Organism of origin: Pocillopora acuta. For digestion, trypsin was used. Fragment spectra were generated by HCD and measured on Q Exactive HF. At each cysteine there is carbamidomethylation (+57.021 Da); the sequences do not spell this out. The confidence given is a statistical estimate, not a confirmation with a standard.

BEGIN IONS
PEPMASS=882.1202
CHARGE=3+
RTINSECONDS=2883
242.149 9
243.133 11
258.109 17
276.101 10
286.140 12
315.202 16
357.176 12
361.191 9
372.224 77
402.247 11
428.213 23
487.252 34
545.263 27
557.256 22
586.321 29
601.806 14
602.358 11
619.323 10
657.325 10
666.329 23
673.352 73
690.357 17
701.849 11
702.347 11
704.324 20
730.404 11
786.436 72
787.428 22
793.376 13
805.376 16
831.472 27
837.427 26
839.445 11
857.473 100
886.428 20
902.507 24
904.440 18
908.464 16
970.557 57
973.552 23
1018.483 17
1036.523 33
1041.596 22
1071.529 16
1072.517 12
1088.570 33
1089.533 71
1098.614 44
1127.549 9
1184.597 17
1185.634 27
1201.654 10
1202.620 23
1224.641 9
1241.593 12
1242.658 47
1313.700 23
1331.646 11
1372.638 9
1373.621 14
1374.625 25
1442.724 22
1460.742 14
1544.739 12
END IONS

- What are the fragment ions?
  m/z 242.149: internal GAL
m/z 243.133: internal LE
m/z 258.109: internal GEA
m/z 286.140: b3
m/z 315.202: y3
m/z 357.176: b4
m/z 372.224: y4
m/z 428.213: b5
m/z 487.252: y5
m/z 557.256: b6
m/z 586.321: y6
m/z 673.352: y7
m/z 704.324: b7
m/z 786.436: y8
m/z 805.376: b8
m/z 857.473: y9
m/z 886.428: b9-H2O
m/z 904.440: b9
m/z 970.557: y10
m/z 1018.483: b10
m/z 1041.596: y11
m/z 1098.614: y12
m/z 1184.597: b12-H2O
m/z 1242.658: y14
m/z 1313.700: y15
m/z 1331.646: b13

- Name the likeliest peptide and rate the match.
  VGEAAEFTVNALEAGSGALALSVDGPAK
Estimated probability: 99%

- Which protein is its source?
  Calponin-homology (CH) domain-containing protein (pdam_00020414, A0A3M6UWJ8, Pocillopora damicornis), residues 2944 to 2971; the same sequence is also encoded elsewhere (other genes: 1).